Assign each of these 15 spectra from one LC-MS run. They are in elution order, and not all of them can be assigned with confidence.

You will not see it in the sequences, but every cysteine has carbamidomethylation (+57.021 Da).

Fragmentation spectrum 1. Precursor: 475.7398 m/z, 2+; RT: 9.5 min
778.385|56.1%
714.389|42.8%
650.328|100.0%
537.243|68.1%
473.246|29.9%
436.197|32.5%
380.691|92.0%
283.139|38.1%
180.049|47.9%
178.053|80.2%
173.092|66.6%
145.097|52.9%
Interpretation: ATQLTM[+15.9949]NR
Assignment confidence: very strong
Other contenders: none
Matched peaks:
| m/z | ion |
|---|---|
| 436.197 | y3 |
| 537.243 | y4 |
| 650.328 | y5 |
| 778.385 | y6 |
| 173.092 | b2 |
| 473.246 | y4-CH4SO |
| 714.389 | y6-CH4SO |
| 380.691 | y6-H2O++ |
| 283.139 | b3-H2O |
| 145.097 | a2 |

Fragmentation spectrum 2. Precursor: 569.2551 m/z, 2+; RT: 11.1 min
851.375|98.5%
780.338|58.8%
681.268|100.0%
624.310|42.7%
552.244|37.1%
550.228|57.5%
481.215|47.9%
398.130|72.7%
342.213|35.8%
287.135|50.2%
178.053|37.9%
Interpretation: ASQAVMGCGEK
Assignment confidence: strong
Other contenders: none
Matched peaks:
| m/z | ion |
|---|---|
| 550.228 | y5 |
| 681.268 | y6 |
| 780.338 | y7 |
| 851.375 | y8 |
| 287.135 | b3 |
| 481.215 | y9-H2O++ |

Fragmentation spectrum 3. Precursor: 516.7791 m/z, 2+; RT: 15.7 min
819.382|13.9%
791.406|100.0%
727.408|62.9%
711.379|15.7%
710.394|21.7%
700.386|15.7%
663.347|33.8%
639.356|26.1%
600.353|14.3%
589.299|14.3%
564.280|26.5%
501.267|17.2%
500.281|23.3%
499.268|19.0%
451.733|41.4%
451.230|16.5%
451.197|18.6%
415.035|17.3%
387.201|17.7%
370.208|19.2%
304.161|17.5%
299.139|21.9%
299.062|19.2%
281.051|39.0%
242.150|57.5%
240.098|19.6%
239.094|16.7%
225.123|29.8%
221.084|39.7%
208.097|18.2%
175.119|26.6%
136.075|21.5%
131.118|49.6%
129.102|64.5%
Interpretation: IQQVLM[+15.9949]ER
Assignment confidence: very strong
Other contenders: none
Matched peaks:
| m/z | ion |
|---|---|
| 175.119 | y1 |
| 304.161 | y2 |
| 451.197 | y3 |
| 564.280 | y4 |
| 663.347 | y5 |
| 791.406 | y6 |
| 242.150 | b2 |
| 370.208 | b3 |
| 500.281 | y4-CH4SO |
| 727.408 | y6-CH4SO |
| 387.201 | y6-H2O++ |
| 451.230 | y7-H2O++ |
| 225.123 | b2-NH3 |
| 711.379 | b6-H2O |

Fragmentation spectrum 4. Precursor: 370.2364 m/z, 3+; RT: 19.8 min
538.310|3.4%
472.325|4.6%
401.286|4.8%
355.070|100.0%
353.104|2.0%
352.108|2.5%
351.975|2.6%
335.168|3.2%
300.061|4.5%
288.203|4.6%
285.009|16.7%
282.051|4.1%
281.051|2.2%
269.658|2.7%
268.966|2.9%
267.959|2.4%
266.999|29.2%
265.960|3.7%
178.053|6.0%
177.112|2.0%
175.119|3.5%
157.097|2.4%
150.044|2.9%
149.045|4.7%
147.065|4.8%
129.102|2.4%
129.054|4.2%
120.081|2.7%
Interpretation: GVRPQVAILR
Assignment confidence: strong
Other contenders: none
Matched peaks:
| m/z | ion |
|---|---|
| 175.119 | y1 |
| 288.203 | y2 |
| 401.286 | y3 |
| 472.325 | y4 |
| 157.097 | b2 |
| 538.310 | b5 |
| 269.658 | b5++ |
| 129.102 | a2 |

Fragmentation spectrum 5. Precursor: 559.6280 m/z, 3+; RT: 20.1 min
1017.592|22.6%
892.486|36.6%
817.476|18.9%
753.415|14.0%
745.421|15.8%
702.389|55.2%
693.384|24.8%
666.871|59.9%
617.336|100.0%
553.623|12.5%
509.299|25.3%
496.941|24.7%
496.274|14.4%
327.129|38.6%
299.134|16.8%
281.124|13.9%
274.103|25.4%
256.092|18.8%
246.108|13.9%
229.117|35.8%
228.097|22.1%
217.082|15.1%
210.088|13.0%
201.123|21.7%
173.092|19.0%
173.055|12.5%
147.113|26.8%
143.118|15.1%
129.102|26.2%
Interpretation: DGTAVSESLDELKGKK
Assignment confidence: strong
Other contenders: none
Matched peaks:
| m/z | ion |
|---|---|
| 147.113 | y1 |
| 817.476 | y7 |
| 1017.592 | y9 |
| 509.299 | y9++ |
| 617.336 | y11++ |
| 666.871 | y12++ |
| 702.389 | y13++ |
| 173.055 | b2 |
| 274.103 | b3 |
| 129.102 | y1-H2O |
| 693.384 | y13-H2O++ |
| 256.092 | b3-H2O |
| 327.129 | b4-H2O |
| 246.108 | a3 |
| 553.623 | prec-H2O+++ |
| 173.092 | int(TA) |
| 201.123 | int(SL) |
| 217.082 | int(SE) |
| 229.117 | int(LD) |

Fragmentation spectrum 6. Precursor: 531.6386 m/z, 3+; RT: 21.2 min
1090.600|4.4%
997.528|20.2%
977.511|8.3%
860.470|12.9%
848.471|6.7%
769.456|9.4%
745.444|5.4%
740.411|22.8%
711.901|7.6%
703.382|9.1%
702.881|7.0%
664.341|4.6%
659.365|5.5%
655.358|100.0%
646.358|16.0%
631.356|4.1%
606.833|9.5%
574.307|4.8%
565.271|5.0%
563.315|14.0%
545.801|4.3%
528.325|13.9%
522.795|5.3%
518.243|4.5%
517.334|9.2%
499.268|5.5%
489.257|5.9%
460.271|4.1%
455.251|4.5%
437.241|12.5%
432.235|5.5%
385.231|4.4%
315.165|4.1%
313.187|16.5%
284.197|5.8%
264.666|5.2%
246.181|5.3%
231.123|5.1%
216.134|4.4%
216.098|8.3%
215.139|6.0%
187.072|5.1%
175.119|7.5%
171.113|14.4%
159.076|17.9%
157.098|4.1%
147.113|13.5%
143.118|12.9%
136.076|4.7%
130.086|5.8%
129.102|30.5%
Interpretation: LGIPSKHDVEALSVK
Assignment confidence: moderate
Other contenders: IGIPSKHDVEALSVK (very weak)
I/L variants: identical fragment masses.
Matched peaks for the leading candidate:
| m/z | ion |
|---|---|
| 147.113 | y1 |
| 246.181 | y2 |
| 517.334 | y5 |
| 745.444 | y7 |
| 860.470 | y8 |
| 997.528 | y9 |
| 499.268 | y9++ |
| 563.315 | y10++ |
| 606.833 | y11++ |
| 655.358 | y12++ |
| 437.241 | y12+++ |
| 711.901 | y13++ |
| 740.411 | y14++ |
| 171.113 | b2 |
| 284.197 | b3 |
| 574.307 | b11++ |
| 129.102 | y1-H2O |
| 130.086 | y1-NH3 |
| 215.139 | y4-NH3++ |
| 646.358 | y12-H2O++ |
| 703.382 | y13-NH3++ |
| 143.118 | a2 |
| 216.134 | int(SK) |
| 313.187 | int(PSK) |
| 565.271 | int(PSKHD) |
| 664.341 | int(PSKHDV) |

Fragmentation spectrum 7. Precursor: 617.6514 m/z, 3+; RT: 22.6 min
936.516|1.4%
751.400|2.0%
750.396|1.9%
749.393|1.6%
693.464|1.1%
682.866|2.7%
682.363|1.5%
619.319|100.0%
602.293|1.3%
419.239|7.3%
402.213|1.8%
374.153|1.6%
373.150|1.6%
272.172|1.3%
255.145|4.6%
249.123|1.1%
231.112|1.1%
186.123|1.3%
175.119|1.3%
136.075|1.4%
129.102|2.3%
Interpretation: M[+15.9949]ILGTSKADWLAEFPR
Assignment confidence: strong
Other contenders: none
Matched peaks:
| m/z | ion |
|---|---|
| 175.119 | y1 |
| 272.172 | y2 |
| 419.239 | y3 |
| 619.319 | b6 |
| 255.145 | y2-NH3 |
| 402.213 | y3-NH3 |
| 602.293 | y5-NH3 |
| 373.150 | int(ADW) |

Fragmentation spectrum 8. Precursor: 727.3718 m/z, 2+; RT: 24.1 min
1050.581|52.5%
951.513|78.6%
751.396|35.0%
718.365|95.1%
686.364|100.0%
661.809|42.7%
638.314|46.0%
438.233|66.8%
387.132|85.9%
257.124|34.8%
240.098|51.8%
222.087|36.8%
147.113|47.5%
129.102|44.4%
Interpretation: QQM[+15.9949]VSLLAEYGAK
Assignment confidence: very strong
Other contenders: none
Matched peaks:
| m/z | ion |
|---|---|
| 147.113 | y1 |
| 438.233 | y4 |
| 638.314 | y6 |
| 751.396 | y7 |
| 951.513 | y9 |
| 1050.581 | y10 |
| 257.124 | b2 |
| 129.102 | y1-H2O |
| 240.098 | b2-NH3 |
| 387.132 | b3-NH3 |
| 718.365 | prec-H2O++ |

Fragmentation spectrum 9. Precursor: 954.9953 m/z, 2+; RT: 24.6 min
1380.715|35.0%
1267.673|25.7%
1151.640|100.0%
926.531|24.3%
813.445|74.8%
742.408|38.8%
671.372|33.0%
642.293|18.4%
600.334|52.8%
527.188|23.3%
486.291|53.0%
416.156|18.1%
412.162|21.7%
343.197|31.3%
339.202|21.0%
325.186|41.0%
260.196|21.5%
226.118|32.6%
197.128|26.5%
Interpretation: ITQWNDPQIAAANPELK
Assignment confidence: very strong
Other contenders: none
Matched peaks:
| m/z | ion |
|---|---|
| 260.196 | y2 |
| 486.291 | y4 |
| 600.334 | y5 |
| 671.372 | y6 |
| 742.408 | y7 |
| 813.445 | y8 |
| 926.531 | y9 |
| 1151.640 | y11 |
| 1380.715 | y13 |
| 343.197 | b3 |
| 197.128 | b2-H2O |
| 325.186 | b3-H2O |
| 226.118 | int(PQ) |
| 339.202 | int(PQI) |
| 416.156 | int(WND) |

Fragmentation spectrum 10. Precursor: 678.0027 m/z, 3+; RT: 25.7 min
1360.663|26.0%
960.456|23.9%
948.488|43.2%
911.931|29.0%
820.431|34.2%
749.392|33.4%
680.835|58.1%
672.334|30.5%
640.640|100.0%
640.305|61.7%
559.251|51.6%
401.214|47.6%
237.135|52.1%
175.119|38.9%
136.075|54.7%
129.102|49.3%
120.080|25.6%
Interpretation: IPGFEQPWEQAYGKPER
Assignment confidence: strong
Other contenders: none
Matched peaks:
| m/z | ion |
|---|---|
| 175.119 | y1 |
| 401.214 | y3 |
| 749.392 | y6 |
| 820.431 | y7 |
| 948.488 | y8 |
| 1360.663 | y11 |
| 680.835 | y11++ |
| 640.305 | y16+++ |
| 672.334 | b6 |
| 559.251 | int(PGFEQ) |
| 120.080 | F immonium |
| 136.075 | Y immonium |
| 640.640 | y16+++ iso1 |

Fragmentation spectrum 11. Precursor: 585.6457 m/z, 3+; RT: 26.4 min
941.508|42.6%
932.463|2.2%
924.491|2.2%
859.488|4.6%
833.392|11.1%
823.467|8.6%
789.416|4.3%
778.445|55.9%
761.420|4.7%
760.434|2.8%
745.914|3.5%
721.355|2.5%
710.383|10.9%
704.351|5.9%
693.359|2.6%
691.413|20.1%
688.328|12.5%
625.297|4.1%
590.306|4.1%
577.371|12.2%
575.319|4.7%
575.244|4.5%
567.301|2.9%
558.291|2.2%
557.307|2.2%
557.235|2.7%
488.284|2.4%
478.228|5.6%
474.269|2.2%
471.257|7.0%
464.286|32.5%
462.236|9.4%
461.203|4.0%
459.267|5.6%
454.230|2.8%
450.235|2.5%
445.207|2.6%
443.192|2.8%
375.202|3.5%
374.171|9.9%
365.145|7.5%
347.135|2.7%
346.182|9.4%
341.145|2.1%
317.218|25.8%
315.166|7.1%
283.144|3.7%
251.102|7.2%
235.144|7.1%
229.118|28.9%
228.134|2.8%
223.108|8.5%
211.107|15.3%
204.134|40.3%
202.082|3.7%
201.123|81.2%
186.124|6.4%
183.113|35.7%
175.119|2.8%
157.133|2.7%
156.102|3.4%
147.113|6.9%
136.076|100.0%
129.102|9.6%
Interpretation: IAGKPENIVENMINGR
Assignment confidence: strong
Other contenders: none
Matched peaks:
| m/z | ion |
|---|---|
| 175.119 | y1 |
| 346.182 | y3 |
| 459.267 | y4 |
| 590.306 | y5 |
| 704.351 | y6 |
| 833.392 | y7 |
| 932.463 | y8 |
| 710.383 | b7 |
| 823.467 | b8 |
| 157.133 | a2 |
Probably mixed in: EVYSNIFLGK, charge 2, m/z 585.31; its peaks: y1 147.113, y2 204.134, b2 229.118, y3 317.218, y4 464.286, y5 577.371, y6 691.413, y7 778.445, y8 941.508

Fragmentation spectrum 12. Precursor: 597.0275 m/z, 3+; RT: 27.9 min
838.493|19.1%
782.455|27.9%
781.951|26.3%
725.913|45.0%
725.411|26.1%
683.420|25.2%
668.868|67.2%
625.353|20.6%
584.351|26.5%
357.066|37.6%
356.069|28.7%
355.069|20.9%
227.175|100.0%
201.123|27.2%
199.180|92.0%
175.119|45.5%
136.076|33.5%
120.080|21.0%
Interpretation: ILIISASGTHLVGPIAAR
Assignment confidence: strong
Other contenders: none
Matched peaks:
| m/z | ion |
|---|---|
| 175.119 | y1 |
| 584.351 | y6 |
| 683.420 | y7 |
| 625.353 | y13++ |
| 668.868 | y14++ |
| 725.411 | y15++ |
| 781.951 | y16++ |
| 838.493 | y17++ |
| 227.175 | b2 |
| 199.180 | a2 |
| 201.123 | int(IS) |
| 725.913 | y15++ iso1 |
| 782.455 | y16++ iso1 |

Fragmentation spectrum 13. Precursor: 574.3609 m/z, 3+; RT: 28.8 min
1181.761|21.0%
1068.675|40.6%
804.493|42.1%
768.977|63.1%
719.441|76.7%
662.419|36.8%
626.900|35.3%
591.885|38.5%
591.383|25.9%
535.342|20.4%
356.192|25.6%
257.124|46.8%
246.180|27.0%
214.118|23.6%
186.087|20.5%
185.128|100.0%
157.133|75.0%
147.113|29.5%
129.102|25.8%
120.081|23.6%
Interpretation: LAVNAAITLERPLLVK
Assignment confidence: very strong
Other contenders: none
Matched peaks:
| m/z | ion |
|---|---|
| 147.113 | y1 |
| 246.180 | y2 |
| 1068.675 | y9 |
| 1181.761 | y10 |
| 591.383 | y10++ |
| 626.900 | y11++ |
| 662.419 | y12++ |
| 719.441 | y13++ |
| 768.977 | y14++ |
| 804.493 | y15++ |
| 185.128 | b2 |
| 129.102 | y1-H2O |
| 157.133 | a2 |
| 186.087 | int(NA) |
| 214.118 | int(VN) |
| 257.124 | int(NAA) |
| 356.192 | int(AVNA) |

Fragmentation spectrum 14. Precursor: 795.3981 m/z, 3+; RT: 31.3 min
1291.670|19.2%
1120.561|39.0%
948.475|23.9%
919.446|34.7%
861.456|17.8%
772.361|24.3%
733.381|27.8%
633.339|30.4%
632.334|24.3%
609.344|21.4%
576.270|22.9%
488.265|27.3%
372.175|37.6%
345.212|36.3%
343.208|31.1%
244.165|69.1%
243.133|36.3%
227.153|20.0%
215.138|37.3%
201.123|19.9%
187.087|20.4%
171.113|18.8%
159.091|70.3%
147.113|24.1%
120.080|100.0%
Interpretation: IEEVGSANFFGITANNEFVTPK
Assignment confidence: strong
Other contenders: none
Matched peaks:
| m/z | ion |
|---|---|
| 147.113 | y1 |
| 244.165 | y2 |
| 345.212 | y3 |
| 948.475 | y8 |
| 1120.561 | y10 |
| 243.133 | b2 |
| 372.175 | b3 |
| 215.138 | a2 |
| 171.113 | int(GI) |
| 201.123 | int(VT) |
| 120.080 | F immonium |
Probably mixed in: NSGHPVVGLITEWADATGAVETR, charge 3, m/z 794.07; its peaks: y6 632.334, y7 733.381, b9 861.456, y9 919.446

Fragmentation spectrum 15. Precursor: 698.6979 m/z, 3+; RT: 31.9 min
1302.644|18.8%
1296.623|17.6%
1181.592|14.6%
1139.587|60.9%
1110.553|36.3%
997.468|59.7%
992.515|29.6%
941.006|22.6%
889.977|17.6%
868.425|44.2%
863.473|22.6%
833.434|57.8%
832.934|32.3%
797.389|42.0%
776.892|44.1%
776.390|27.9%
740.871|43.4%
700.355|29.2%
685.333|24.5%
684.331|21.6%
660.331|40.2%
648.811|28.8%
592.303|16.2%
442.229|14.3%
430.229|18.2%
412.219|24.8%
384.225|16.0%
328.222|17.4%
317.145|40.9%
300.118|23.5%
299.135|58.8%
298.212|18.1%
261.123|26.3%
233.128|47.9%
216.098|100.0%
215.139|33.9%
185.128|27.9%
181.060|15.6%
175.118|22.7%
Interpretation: SQTLLALADAIEAHGDELAR
Assignment confidence: very strong
Other contenders: none
Matched peaks:
| m/z | ion |
|---|---|
| 175.118 | y1 |
| 660.331 | y6 |
| 797.389 | y7 |
| 868.425 | y8 |
| 997.468 | y9 |
| 1110.553 | y10 |
| 1181.592 | y11 |
| 1296.623 | y12 |
| 648.811 | y12++ |
| 684.331 | y13++ |
| 740.871 | y14++ |
| 776.390 | y15++ |
| 832.934 | y16++ |
| 216.098 | b2 |
| 317.145 | b3 |
| 430.229 | b4 |
| 299.135 | b3-H2O |
| 300.118 | b3-NH3 |
| 412.219 | b4-H2O |
| 185.128 | int(LA) |
| 215.139 | int(TL) |
| 298.212 | int(LLA) |
| 328.222 | int(TLL) |
| 776.892 | y15++ iso1 |
| 833.434 | y16++ iso1 |

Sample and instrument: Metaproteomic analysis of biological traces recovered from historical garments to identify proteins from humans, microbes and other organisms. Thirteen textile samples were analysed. Experimental condition: material: biological traces on historical clothing; extract: SDS-PAGE single band, trypsin digest. Protein cleavage by trypsin. Recorded on Orbitrap Astral.